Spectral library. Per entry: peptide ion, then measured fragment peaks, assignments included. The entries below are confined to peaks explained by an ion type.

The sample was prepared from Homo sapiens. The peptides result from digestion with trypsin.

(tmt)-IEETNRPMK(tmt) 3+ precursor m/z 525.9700
102.055: I = 3 E immonium;
112.087: I = 15 R-17 immonium;
216.097: I = 2 int. TN;
230.170: I = 100 cleaved tag;
259.092: I = 3 int. EE;
315.259: I = 14 a1;
343.254: I = 21 b1;
376.276: I = 38 y1;
444.300: I = 3 a2;
472.299: I = 25 b2;
486.770: I = 3 b6(2+);
488.284: I = 6 y6(2+);
507.318: I = 27 y2;
552.808: I = 3 y7(2+);
573.344: I = 10 a3;
601.341: I = 23 b3;
604.369: I = 64 y3;
617.327: I = 4 y8(2+);
674.392: I = 4 a4;
684.376: I = 6 b4-18;
702.384: I = 15 b4;
816.423: I = 7 b5;
857.489: I = 3 y5-17;
955.500: I = 3 b6-17;
1233.645: I = 2 y8
Estimated confidence: 0.99

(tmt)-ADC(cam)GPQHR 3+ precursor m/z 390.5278
101.071: I = 2 Q immonium;
110.071: I = 32 H immonium;
112.087: I = 7 R-17 immonium;
133.043: I = 24 C(cam) immonium;
155.081: I = 4 int. GP;
158.092: I = 10 y1-17;
175.119: I = 62 y1;
212.109: I = 2 y3-17(2+);
226.119: I = 5 int. PQ;
230.170: I = 19 cleaved tag;
260.635: I = 2 y4-17(2+);
266.125: I = 4 int. QH;
269.148: I = 8 y4(2+);
273.212: I = 10 a1;
294.167: I = 5 y2-18;
297.659: I = 2 y5(2+);
301.207: I = 35 b1;
312.178: I = 33 y2;
363.177: I = 8 int. PQH;
416.234: I = 100 b2;
422.225: I = 6 y3-18;
423.210: I = 38 y3-17;
440.236: I = 32 y3;
520.263: I = 7 y4-17;
537.289: I = 40 y4;
548.270: I = 21 a3;
576.264: I = 28 b3;
594.310: I = 16 y5;
605.291: I = 12 a4;
633.286: I = 39 b4;
830.404: I = 2 a6;
858.400: I = 2 b6
Estimated confidence: 0.99

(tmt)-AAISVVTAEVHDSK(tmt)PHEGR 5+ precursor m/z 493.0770
102.056: I = 6 E immonium;
110.072: I = 62 H immonium;
145.097: I = 29 int. TA-28;
158.093: I = 3 y1-17;
159.113: I = 17 int. SV-28;
173.092: I = 32 int. TA;
173.128: I = 7 int. IS-28;
175.119: I = 19 y1;
183.113: I = 20 int. IS-18;
187.107: I = 6 int. SV;
201.087: I = 13 int. AE;
201.124: I = 17 int. IS;
230.170: I = 37 cleaved tag;
232.140: I = 35 y2;
235.119: I = 7 int. PH;
237.134: I = 4 int. VH;
253.094: I = 12 int. HD;
273.213: I = 5 a1;
301.207: I = 32 b1;
302.135: I = 21 int. TAE;
344.250: I = 16 a2;
372.245: I = 100 b2;
457.335: I = 15 a3;
485.328: I = 53 b3;
520.297: I = 12 y7(2+);
554.350: I = 62 b4-18;
560.329: I = 5 int. DSK(tmt);
572.360: I = 83 b4;
577.812: I = 11 y8(2+);
595.294: I = 35 y5;
653.420: I = 7 b5-18;
671.430: I = 15 b5;
1291.674: I = 16 y9;
1390.734: I = 13 y10
Estimated confidence: 0.99

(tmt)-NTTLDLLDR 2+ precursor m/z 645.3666
112.087: I = 7 R-17 immonium;
157.108: I = 3 y1-18;
158.092: I = 13 y1-17;
175.119: I = 100 y1;
199.181: I = 4 int. LL-28;
201.123: I = 4 int. LD-28;
227.176: I = 1 int. LL;
229.118: I = 7 int. LD;
230.170: I = 31 cleaved tag;
273.119: I = 14 y2-17;
290.146: I = 6 y2;
316.218: I = 8 a1;
330.168: I = 3 int. TLD;
342.202: I = 5 int. LDL;
344.213: I = 19 b1;
386.203: I = 6 y3-17;
403.230: I = 3 y3;
417.267: I = 6 a2;
445.261: I = 11 b2;
499.289: I = 2 y4-17;
516.314: I = 62 y4;
518.314: I = 3 a3;
528.298: I = 4 b3-18;
546.308: I = 18 b3;
614.313: I = 2 y5-17;
631.343: I = 4 y5;
641.385: I = 2 b4-18;
659.392: I = 9 b4;
744.428: I = 4 y6;
756.408: I = 2 b5-18;
757.394: I = 5 b5-17;
774.419: I = 81 b5;
845.473: I = 5 y7;
859.510: I = 2 a6;
887.504: I = 17 b6;
946.520: I = 7 y8;
1000.587: I = 3 b7;
1115.607: I = 11 b8
Estimated confidence: 0.99